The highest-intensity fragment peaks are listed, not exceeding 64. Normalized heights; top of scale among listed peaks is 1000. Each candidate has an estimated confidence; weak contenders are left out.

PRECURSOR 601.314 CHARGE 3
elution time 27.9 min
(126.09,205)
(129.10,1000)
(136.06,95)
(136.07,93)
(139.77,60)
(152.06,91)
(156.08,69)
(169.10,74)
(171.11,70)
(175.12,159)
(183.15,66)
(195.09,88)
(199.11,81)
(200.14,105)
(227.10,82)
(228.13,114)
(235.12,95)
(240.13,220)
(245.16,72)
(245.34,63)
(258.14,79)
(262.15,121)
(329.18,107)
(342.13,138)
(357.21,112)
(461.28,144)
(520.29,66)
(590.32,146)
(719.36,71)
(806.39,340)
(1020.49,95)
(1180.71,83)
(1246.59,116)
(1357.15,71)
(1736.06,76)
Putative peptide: AKEKVPEDVSEEAKSR, 0.99
Molecular formula: C75H128N22O29
Cleavages seen: 10 of 15
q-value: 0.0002
Residues whose order the peaks leave open: A1-K2, K4-V5, P6-E7, D8-V9, A13-K14
Assigned peaks: 806.39 -> y7, 175.12 -> y1, 590.32 -> y5, 461.28 -> y4, 342.13 -> int(PED), 262.15 -> y2, 1246.59 -> y11, 357.21 -> int(EKV), 329.18 -> b3, 200.14 -> b2, 1020.49 -> y9, 719.36 -> y6

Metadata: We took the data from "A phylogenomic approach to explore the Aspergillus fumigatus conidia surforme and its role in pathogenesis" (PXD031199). Sample conditions: material: conidial surface peptides (trypsin shaving); medium: potato dextrose agar. The protease here was trypsin. Which instrument? Q Exactive HF.